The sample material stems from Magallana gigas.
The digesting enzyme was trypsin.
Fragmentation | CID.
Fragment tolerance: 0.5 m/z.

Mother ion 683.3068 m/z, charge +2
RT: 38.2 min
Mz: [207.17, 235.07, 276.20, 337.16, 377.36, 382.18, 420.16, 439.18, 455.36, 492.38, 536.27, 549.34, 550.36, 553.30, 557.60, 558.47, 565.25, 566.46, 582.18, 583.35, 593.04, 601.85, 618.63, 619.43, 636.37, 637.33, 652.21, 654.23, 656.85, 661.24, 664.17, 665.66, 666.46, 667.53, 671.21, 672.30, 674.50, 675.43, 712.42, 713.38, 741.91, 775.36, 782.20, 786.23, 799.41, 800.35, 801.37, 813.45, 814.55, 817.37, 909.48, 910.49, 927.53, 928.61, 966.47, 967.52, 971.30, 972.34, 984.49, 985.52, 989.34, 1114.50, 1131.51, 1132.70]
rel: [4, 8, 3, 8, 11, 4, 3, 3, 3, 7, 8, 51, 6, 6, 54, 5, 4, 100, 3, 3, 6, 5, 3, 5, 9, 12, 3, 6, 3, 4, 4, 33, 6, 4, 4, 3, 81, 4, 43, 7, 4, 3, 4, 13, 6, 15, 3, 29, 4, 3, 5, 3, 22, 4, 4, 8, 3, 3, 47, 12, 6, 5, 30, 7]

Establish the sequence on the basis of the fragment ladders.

Since the precursor at m/z 683.3068 has charge 2+, its neutral mass is 1364.599 Da.

The y-ion series, read from the C-terminus, with a start of 19.018 (water plus a proton):
y2 276.20: +257.18 = a gap (could be A + W, or E + K/Q, or R + T, in either order)
y3 377.36: +101.16 = T
y4 492.38: +115.02 = D
y5 549.34: +56.96 = G
y6 712.42: +163.08 = Y
y7 813.45: +101.03 = T
y8 927.53: +114.08 = N
y9 984.49: +56.96 = G
y10 1131.51: +147.02 = F
What is left from the last y ion to MH+: 234.10 = an unassigned stretch

We read the b series from the N-terminus, starting from a proton (1.007):
b? 235.07: +234.06 = an unassigned stretch
b? 382.18: +147.11 = F
b? 439.18: +57.00 = G
b? 553.30: +114.12 = N
b? 654.23: +100.93 = T
b? 817.37: +163.14 = Y
b? 989.34: +171.97 = a gap (could be A + T, or D + G, in either order)
From the last b ion to the whole peptide (MH+, less water): 358.26 = an unassigned stretch

From these steps alone: [234.06 Da]FGNTYGDT[257.18 Da].

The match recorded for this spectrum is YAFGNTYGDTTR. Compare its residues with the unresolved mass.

234.06: YA, 234.100 by calculation
257.18: TR, 257.149 by calculation
Its calculated mass is 1364.600 Da, and the precursor gives 1364.599.

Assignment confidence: 0.99
Labelled peaks:
a2	207.17
b2	235.07
y2	276.20
y3	377.36
b3	382.18
b4	439.18
y4	492.38
b5-NH3	536.27
y5	549.34
y5 isotope	550.36
b5	553.30
y10-H2O 2+	557.60
y10 2+	566.46
b6-H2O	636.37
b6-NH3	637.33
b6	654.23
precursor-H2O 2+	674.50
y6	712.42
y6 isotope	713.38
b7-H2O	799.41
b7-NH3	800.35
b7-NH3 isotope	801.37
y7	813.45
y7 isotope	814.55
b7	817.37
y8-H2O	909.48
y8	927.53
y8 isotope	928.61
y9-H2O	966.47
y9-NH3	967.52
y9	984.49
y9 isotope	985.52
b9	989.34
y10-NH3	1114.50
y10	1131.51
y10 isotope	1132.70